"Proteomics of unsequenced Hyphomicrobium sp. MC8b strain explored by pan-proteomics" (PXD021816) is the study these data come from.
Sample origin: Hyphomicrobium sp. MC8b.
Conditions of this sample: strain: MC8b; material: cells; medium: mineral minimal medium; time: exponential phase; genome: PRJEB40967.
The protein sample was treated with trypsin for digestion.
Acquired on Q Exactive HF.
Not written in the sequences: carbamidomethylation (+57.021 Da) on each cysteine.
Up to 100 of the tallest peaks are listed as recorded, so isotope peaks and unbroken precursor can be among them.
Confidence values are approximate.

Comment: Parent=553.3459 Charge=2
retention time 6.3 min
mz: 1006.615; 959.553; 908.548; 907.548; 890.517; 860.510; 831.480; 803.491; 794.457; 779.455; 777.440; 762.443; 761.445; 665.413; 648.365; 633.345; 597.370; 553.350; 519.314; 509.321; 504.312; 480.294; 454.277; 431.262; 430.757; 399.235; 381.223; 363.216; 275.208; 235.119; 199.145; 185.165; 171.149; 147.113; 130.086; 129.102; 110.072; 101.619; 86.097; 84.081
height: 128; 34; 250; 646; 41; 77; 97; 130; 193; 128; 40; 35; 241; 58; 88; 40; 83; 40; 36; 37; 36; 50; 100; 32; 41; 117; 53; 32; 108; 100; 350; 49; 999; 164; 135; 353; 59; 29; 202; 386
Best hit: VVIERPHKK
Est. probability: 99%
Theoretical neutral mass: 1104.6768 Da
Cleavages seen: 7 of 8
Order not fixed by the main ion series: P6-H7
Ions assigned: 84.081 -> imm. K-NH3; 86.097 -> imm. L/I; 110.072 -> imm. H; 129.102 -> y1-H2O+; 130.086 -> y1-NH3+; 147.113 -> y1+; 171.149 -> a2+; 199.145 -> b2+; 235.119 -> internal PH; 275.208 -> y2+; 363.216 -> internal PHK; 381.223 -> internal IER-H2O; 399.235 -> internal IER; 454.277 -> y7++; 480.294 -> b8++; 509.321 -> y4+; 519.314 -> internal RPHK; 553.350 -> precursor++; 597.370 -> b5+; 665.413 -> y5+; 777.440 -> y6-NH3+; 794.457 -> y6+; 803.491 -> a7+; 831.480 -> b7+; 890.517 -> y7-NH3+; 907.548 -> y7+; 908.548 -> y7+ isotope; 1006.615 -> y8+